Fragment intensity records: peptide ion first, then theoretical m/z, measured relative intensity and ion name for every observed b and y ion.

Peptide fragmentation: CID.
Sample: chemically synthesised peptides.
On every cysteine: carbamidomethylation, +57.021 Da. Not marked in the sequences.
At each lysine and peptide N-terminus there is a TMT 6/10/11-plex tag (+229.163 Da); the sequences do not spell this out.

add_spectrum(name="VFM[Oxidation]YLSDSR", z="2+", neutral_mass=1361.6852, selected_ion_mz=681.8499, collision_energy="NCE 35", productMz=[262.151, 329.239, 377.178, 444.200, 464.210, 476.307, 577.294, 623.342, 740.357, 786.406, 887.393, 899.490, 986.522, 1034.461, 1101.549, 1188.581], h=[93, 8, 2, 3, 2, 3, 2, 2, 3, 2, 2, 6, 3, 8, 100, 3], annotation=["y2+", "b1+", "y3+", "y7++", "y4+", "b2+", "y5+", "b3+", "y6+", "b4+", "y7+", "b5+", "b6+", "y8+", "b7+", "b8+"])

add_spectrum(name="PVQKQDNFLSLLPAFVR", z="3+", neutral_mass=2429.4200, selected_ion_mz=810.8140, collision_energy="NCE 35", productMz=[426.291, 456.308, 492.293, 520.337, 554.350, 577.850, 589.346, 634.872, 702.430, 708.406, 764.948, 815.514, 865.006, 902.546, 911.608, 921.548, 939.046, 970.074, 1003.075, 1005.593, 1015.630, 1039.666, 1052.609, 1079.127, 1128.661, 1154.693, 1162.698, 1276.741, 1391.768, 1519.827], h=[6, 8, 1, 9, 5, 100, 31, 20, 15, 44, 43, 7, 19, 35, 1, 56, 9, 2, 14, 8, 20, 1, 5, 2, 14, 2, 8, 47, 4, 2], annotation=["b2+", "b4++", "y4+", "b5++", "b3+", "b6++", "y5+", "b7++", "y6+", "b8++", "b9++", "y7+", "b11++", "y8+", "b4+", "b12++", "y14++", "b13++", "y15++", "b14++", "y9+", "b5+", "y16++", "b15++", "b16++", "b6+", "y10+", "y11+", "y12+", "y13+"])

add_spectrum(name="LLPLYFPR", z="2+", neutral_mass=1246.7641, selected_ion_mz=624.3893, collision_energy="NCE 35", productMz=[272.172, 343.254, 419.240, 456.338, 553.391, 582.303, 666.475, 695.388, 792.440, 829.539, 905.524, 976.607, 1073.660], h=[5, 49, 4, 52, 1, 4, 16, 2, 100, 31, 48, 37, 2], annotation=["y2+", "b1+", "y3+", "b2+", "b3+", "y4+", "b4+", "y5+", "y6+", "b5+", "y7+", "b6+", "b7+"])

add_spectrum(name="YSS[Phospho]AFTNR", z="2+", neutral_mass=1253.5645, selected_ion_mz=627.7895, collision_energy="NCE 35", productMz=[289.162, 390.210, 393.234, 480.266, 537.278, 608.315, 647.264, 718.301, 775.313, 862.345, 865.369, 966.417, 1080.460], h=[11, 36, 12, 9, 21, 100, 4, 2, 6, 5, 34, 1, 9], annotation=["y2+", "y3+", "b1+", "b2+", "y4+", "y5+", "b3+", "b4+", "y6+", "y7+", "b5+", "b6+", "b7+"])

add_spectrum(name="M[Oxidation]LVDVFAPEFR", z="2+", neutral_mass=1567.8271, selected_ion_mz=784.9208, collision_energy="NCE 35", productMz=[322.187, 377.206, 490.290, 548.283, 589.358, 619.320, 704.385, 766.388, 803.453, 865.457, 950.522, 980.484, 1021.559, 1079.552, 1192.636, 1247.654, 1394.723], h=[48, 11, 7, 15, 9, 10, 61, 12, 10, 100, 10, 17, 24, 12, 14, 24, 3], annotation=["y2+", "b1+", "b2+", "y4+", "b3+", "y5+", "b4+", "y6+", "b5+", "y7+", "b6+", "y8+", "b7+", "y9+", "y10+", "b9+", "b10+"])

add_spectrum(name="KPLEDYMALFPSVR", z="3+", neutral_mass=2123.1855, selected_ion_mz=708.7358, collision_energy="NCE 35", productMz=[294.218, 399.286, 458.272, 463.807, 521.321, 587.428, 602.853, 605.341, 668.373, 684.481, 718.425, 760.433, 769.390, 789.462, 833.968, 920.502, 926.608, 975.544, 1041.635, 1083.566, 1198.593, 1204.698, 1327.635, 1335.738, 1537.772], h=[7, 6, 18, 13, 100, 16, 30, 21, 47, 1, 17, 50, 3, 22, 18, 12, 2, 4, 2, 28, 5, 2, 3, 1, 7], annotation=["b1++", "b3++", "y4+", "b4++", "b5++", "b1+", "b6++", "y5+", "b7++", "b2+", "y6+", "b9++", "y13++", "y7+", "b10++", "y8+", "b4+", "b13++", "b5+", "y9+", "y10+", "b6+", "y11+", "b7+", "y13+"])

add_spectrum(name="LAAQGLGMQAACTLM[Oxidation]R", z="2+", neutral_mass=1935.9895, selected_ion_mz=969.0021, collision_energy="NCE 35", productMz=[322.154, 343.254, 414.291, 485.328, 536.286, 577.759, 613.387, 670.409, 696.317, 726.841, 767.354, 783.493, 838.391, 840.514, 971.555, 1097.490, 1099.613, 1154.511, 1170.650, 1241.687, 1267.596, 1324.617, 1401.718, 1452.676, 1502.766, 1523.713, 1594.750, 1615.850, 1762.885], h=[2, 35, 53, 56, 7, 1, 77, 48, 17, 4, 23, 100, 28, 58, 11, 15, 39, 73, 38, 55, 14, 65, 17, 22, 10, 25, 43, 18, 10], annotation=["y2+", "b1+", "b2+", "b3+", "y4+", "y10++", "b4+", "b5+", "y5+", "y13++", "y6+", "b6+", "y7+", "b7+", "b8+", "y9+", "b9+", "y10+", "b10+", "b11+", "y11+", "y12+", "b12+", "y13+", "b13+", "y14+", "y15+", "b14+", "b15+"])

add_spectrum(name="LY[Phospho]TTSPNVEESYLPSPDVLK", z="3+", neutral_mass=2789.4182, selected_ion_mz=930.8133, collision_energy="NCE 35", productMz=[294.718, 343.254, 376.276, 400.758, 444.274, 489.360, 492.800, 549.342, 586.284, 588.428, 630.874, 674.390, 687.332, 703.455, 738.911, 788.379, 800.508, 803.432, 852.966, 875.411, 887.540, 909.988, 958.514, 972.464, 984.593, 1002.030, 1052.554, 1086.507, 1097.677, 1103.078, 1185.575, 1224.593, 1260.740, 1314.618, 1347.772, 1443.661, 1693.756, 1704.926, 1806.840], h=[1, 3, 14, 3, 2, 6, 12, 10, 3, 5, 2, 4, 5, 4, 3, 5, 16, 4, 7, 13, 16, 51, 3, 2, 100, 3, 2, 4, 15, 3, 11, 1, 3, 4, 2, 1, 2, 2, 6], annotation=["y3++", "b1+", "y1+", "y5++", "y6++", "y2+", "y7++", "y8++", "b2+", "y3+", "y9++", "y10++", "b3+", "y4+", "y11++", "b4+", "y5+", "y12++", "y13++", "b5+", "y6+", "y14++", "y15++", "b6+", "y7+", "y16++", "y17++", "b7+", "y8+", "y18++", "b8+", "y19++", "y9+", "b9+", "y10+", "b10+", "b12+", "y13+", "b13+"])

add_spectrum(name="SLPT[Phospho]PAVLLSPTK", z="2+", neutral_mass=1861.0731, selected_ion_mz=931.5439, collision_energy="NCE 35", productMz=[317.202, 376.276, 430.286, 574.376, 661.408, 668.378, 708.353, 773.446, 774.492, 805.406, 876.443, 887.576, 975.511, 986.645, 1057.682, 1088.595, 1154.735, 1201.679, 1335.749, 1432.801], h=[9, 4, 28, 19, 18, 3, 5, 2, 8, 1, 3, 18, 6, 5, 1, 2, 100, 4, 9, 14], annotation=["b1+", "y1+", "b2+", "y3+", "y4+", "y10++", "b4+", "y12++", "y5+", "b5+", "b6+", "y6+", "b7+", "y7+", "y8+", "b8+", "y9+", "b9+", "y10+", "y11+"])

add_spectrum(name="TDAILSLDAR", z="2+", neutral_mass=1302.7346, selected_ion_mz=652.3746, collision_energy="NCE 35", productMz=[246.156, 331.218, 361.183, 429.756, 446.245, 474.267, 517.282, 561.299, 630.366, 674.383, 743.450, 787.467, 830.482, 858.504, 943.566, 973.531, 1058.593, 1129.630], h=[56, 4, 1, 1, 40, 1, 13, 5, 33, 10, 21, 4, 9, 37, 3, 8, 100, 7], annotation=["y2+", "b1+", "y3+", "y8++", "b2+", "y4+", "b3+", "y5+", "b4+", "y6+", "b5+", "y7+", "b6+", "y8+", "b7+", "y9+", "b8+", "b9+"])

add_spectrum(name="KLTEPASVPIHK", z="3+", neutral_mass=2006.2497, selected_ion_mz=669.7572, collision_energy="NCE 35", productMz=[257.171, 313.713, 350.760, 362.239, 376.276, 401.284, 411.774, 455.290, 465.805, 513.335, 514.331, 539.335, 549.850, 587.428, 593.366, 626.419, 642.900, 654.380, 691.426, 700.512, 710.922, 723.471, 747.968, 801.560, 816.498, 822.540, 909.572, 930.602, 980.609, 1077.662, 1098.692, 1185.724, 1284.793, 1494.930], h=[15, 4, 3, 35, 28, 5, 4, 2, 34, 28, 13, 16, 21, 3, 66, 9, 74, 21, 7, 2, 2, 100, 16, 2, 10, 4, 4, 13, 3, 9, 2, 5, 19, 1], annotation=["y2++", "y3++", "b2++", "y4++", "y1+", "b3++", "y5++", "y6++", "b4++", "y2+", "b5++", "y8++", "b6++", "b1+", "b7++", "y3+", "b8++", "y10++", "b9++", "b2+", "y11++", "y4+", "b10++", "b3+", "b11++", "y5+", "y6+", "b4+", "y7+", "y8+", "b6+", "b7+", "b8+", "b10+"])

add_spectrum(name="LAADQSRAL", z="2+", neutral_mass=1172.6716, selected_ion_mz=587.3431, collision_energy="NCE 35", productMz=[203.139, 343.254, 359.240, 414.291, 446.272, 485.328, 486.277, 521.796, 574.331, 600.355, 689.358, 728.414, 760.395, 815.446, 831.432], h=[1, 16, 1, 12, 3, 13, 45, 12, 88, 100, 6, 11, 11, 7, 25], annotation=["y2+", "b1+", "y3+", "b2+", "y4+", "b3+", "b7++", "b8++", "y5+", "b4+", "y6+", "b5+", "y7+", "b6+", "y8+"])

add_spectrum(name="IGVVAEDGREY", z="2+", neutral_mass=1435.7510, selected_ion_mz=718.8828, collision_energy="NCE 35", productMz=[343.254, 400.276, 499.344, 524.246, 563.825, 598.413, 628.346, 639.273, 669.450, 768.316, 798.492, 839.353, 913.519, 938.421, 970.541, 1037.490, 1094.511], h=[11, 11, 21, 95, 18, 21, 14, 18, 14, 3, 23, 12, 100, 18, 4, 4, 32], annotation=["b1+", "b2+", "b3+", "y4+", "b9++", "b4+", "b10++", "y5+", "b5+", "y6+", "b6+", "y7+", "b7+", "y8+", "b8+", "y9+", "y10+"])

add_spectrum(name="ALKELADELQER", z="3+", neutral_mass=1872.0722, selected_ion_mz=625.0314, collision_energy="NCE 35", productMz=[273.156, 301.207, 304.162, 386.278, 414.291, 432.220, 450.800, 507.342, 542.860, 545.304, 551.772, 600.374, 664.895, 674.347, 721.437, 730.401, 771.549, 785.466, 786.943, 789.374, 849.988, 860.411, 973.495, 1102.537], h=[2, 2, 1, 7, 3, 2, 28, 16, 11, 15, 3, 100, 35, 40, 17, 9, 4, 22, 11, 6, 31, 45, 8, 3], annotation=["y4++", "b1+", "y2+", "b3++", "b2+", "y3+", "b4++", "b5++", "b6++", "y4+", "y9++", "b7++", "b8++", "y5+", "b9++", "y10++", "b3+", "b10++", "y11++", "y6+", "b11++", "y7+", "y8+", "y9+"])